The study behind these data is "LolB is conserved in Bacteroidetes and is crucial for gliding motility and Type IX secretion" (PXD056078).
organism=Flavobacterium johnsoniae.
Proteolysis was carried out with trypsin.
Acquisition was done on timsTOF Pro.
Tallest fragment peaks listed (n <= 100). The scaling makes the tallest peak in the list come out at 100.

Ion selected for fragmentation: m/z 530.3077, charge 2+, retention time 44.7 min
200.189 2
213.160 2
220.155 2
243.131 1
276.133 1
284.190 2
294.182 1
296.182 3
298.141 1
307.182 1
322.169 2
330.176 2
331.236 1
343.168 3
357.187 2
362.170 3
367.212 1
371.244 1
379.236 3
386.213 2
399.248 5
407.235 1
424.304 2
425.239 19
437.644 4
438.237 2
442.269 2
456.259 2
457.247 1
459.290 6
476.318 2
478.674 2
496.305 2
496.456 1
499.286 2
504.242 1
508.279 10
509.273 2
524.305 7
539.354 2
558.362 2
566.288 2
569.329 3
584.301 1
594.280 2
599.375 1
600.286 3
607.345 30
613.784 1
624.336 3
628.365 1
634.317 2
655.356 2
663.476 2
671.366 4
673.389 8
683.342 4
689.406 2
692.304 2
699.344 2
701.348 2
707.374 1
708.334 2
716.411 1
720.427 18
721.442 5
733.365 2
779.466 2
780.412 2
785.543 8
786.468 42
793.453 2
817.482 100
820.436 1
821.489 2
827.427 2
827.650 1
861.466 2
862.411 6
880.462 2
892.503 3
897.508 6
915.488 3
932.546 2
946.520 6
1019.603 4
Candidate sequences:
1) IEPIVDVFK: 0.99
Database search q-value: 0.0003
From protein: Chain length determinant protein (Fjoh_1029, A5FL56)
Organism: Flavobacterium johnsoniae
Order not fixed by the main ion series: D6-V7, F8-K9
Peaks accounted for:
294.18	y2
508.28	y4
607.35	y5
720.43	y6
817.48	y7
946.52	y8
243.13	b2
362.17	internal DVF
425.24	internal PIVD
524.31	internal PIVDV
Further peaks fit a co-eluting peptide: FQLDVQIAK, charge 2, m/z 531.30; its peaks: b2 276.13, y3 331.24, y4 459.29, b4 504.24, y5 558.36, y6 673.39, y7 786.47, b8 915.49